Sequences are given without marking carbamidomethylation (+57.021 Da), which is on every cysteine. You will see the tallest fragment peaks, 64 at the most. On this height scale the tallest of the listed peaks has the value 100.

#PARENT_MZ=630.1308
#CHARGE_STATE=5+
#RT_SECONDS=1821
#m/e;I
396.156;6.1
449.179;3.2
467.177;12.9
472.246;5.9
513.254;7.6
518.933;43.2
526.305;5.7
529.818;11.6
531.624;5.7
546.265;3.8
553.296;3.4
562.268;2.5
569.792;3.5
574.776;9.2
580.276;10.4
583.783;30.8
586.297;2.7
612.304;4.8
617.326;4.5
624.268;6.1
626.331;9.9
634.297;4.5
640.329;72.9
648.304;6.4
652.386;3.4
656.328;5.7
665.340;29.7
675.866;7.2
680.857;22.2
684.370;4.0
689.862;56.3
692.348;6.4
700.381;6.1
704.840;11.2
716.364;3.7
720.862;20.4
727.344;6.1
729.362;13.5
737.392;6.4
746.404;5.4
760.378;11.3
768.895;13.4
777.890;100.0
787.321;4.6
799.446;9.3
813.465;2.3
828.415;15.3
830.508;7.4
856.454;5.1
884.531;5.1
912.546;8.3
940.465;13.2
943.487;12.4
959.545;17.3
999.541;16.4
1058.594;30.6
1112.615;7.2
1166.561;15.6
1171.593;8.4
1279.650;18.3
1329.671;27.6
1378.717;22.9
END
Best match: (fo)-HTEALFGRPEIVITPQGTIDSSKDEHIK [favoured, 70%]; or HT(fo)EALFGRPEIVITPQGTIDSSKDEHIK [outside chance, 15%]
Same sequence; the site is what is uncertain.
Peak assignments for the leading candidate: b3 = 396.156; b4-H2O = 449.179; y8^2 = 472.246; y14^3 = 518.933; y4 = 526.305; b14^3 = 531.624; b5-H2O = 562.268; b10-H2O^2 = 574.776; b5 = 580.276; b10^2 = 583.783; y10^2 = 586.297; internal PQGTID = 612.304; b11^2 = 640.329; y12-H2O^2 = 656.328; y12^2 = 665.340; b12-H2O^2 = 680.857; b12^2 = 689.862; y13-NH3^2 = 720.862; b6 = 727.344; y13^2 = 729.362; b13-H2O^2 = 737.392; b13^2 = 746.404; y14-H2O^2 = 768.895; y14^2 = 777.890; y15^2 = 828.415; y7 = 856.454; b8 = 940.465; y8 = 943.487; b10 = 1166.561; y10 = 1171.593; b11 = 1279.650; y12 = 1329.671; b12 = 1378.717

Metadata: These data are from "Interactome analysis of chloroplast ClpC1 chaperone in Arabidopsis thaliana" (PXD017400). Sample source (organism): Arabidopsis thaliana. Recorded for this sample: material: rosette leaf, StrepTactin affinity eluate. The digest was prepared with trypsin. Data were collected on Q Exactive.